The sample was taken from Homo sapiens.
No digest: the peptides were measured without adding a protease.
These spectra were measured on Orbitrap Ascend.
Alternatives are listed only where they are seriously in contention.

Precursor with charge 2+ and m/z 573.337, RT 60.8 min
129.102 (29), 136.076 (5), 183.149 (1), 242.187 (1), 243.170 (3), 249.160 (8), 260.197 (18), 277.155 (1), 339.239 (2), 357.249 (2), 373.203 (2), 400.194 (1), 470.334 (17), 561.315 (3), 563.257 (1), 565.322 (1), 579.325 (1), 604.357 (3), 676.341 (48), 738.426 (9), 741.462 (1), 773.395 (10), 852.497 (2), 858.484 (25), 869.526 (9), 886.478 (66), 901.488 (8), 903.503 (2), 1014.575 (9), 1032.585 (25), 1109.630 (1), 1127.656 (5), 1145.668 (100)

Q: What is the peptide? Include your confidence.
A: IYQRDPLKL
Confidence: 99%

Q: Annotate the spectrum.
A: 136.08 immonium Y, 242.19 y2-H2O, 243.17 y2-NH3, 249.16 a2, 260.20 y2, 277.16 b2, 339.24 internal PLK, 400.19 internal QRD, 470.33 y4, 561.32 b4, 563.26 internal YQRD, 676.34 b5, 741.46 y6, 773.40 b6, 852.50 y7-NH3, 858.48 a7, 869.53 y7, 886.48 b7, 1014.58 b8, 1032.59 y8, 1145.67 parent

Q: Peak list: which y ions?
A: y2, y4, y6, y7 and y8.

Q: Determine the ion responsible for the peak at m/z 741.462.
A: The ion y6 gives the peak at m/z 741.462; it corresponds to the last 6 residues (RDPLKL), charge 1+.